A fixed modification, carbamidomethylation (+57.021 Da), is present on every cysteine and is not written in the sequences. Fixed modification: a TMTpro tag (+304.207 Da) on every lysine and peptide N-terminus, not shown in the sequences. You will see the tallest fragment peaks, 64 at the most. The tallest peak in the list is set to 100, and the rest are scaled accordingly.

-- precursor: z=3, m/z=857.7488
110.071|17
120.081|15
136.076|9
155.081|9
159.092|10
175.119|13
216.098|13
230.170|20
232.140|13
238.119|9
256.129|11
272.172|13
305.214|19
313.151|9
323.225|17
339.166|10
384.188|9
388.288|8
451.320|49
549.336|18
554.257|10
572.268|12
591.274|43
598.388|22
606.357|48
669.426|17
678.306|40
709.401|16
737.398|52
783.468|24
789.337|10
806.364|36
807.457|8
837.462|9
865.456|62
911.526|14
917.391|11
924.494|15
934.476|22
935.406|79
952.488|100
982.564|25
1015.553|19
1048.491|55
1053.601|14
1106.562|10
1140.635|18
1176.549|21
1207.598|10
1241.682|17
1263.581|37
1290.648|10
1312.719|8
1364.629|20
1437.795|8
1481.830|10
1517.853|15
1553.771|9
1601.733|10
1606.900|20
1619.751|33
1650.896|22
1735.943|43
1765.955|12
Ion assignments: 175.119 y1 | 232.140 y2 | 591.274 y5 | 678.306 y6 | 806.364 y7 | 935.406 y8 | 1048.491 y9 | 1176.549 y10 | 1263.581 y11 | 1364.629 y12 | 1619.751 y15 | 549.336 b2 | 606.357 b3 | 737.398 b4 | 865.456 b5 | 952.488 b6 | 1106.562 b8 | 789.337 y7-NH3 | 917.391 y8-H2O | 1601.733 y15-H2O | 934.476 b6-H2O | 1290.648 b10-H2O | 709.401 a4 | 837.462 a5 | 924.494 a6 | 155.081 internal PG | 216.098 internal QS | 238.119 internal PGT-H2O | 256.129 internal PGT | 313.151 internal QSP | 572.268 internal PGTTSQ | 120.081 F immonium | 305.214 cleaved tag
ID: PFGMQSPGTTSQIEQSPMMGR
Reliability: 0.99
Explained intensity: 63%
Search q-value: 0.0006
Order not fixed by the main ion series: P1-F2, P7-G8, P17-M19

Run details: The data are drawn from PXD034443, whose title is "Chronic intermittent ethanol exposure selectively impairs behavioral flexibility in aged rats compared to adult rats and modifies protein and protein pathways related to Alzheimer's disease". The biological material was derived from Rattus norvegicus. The sample: material: hippocampus; time: young adult (8 weeks old at start); tmt mix: ethanol gavage and water gavage rats; fraction: 8. The digestion used trypsin. The instrument was Q Exactive HF.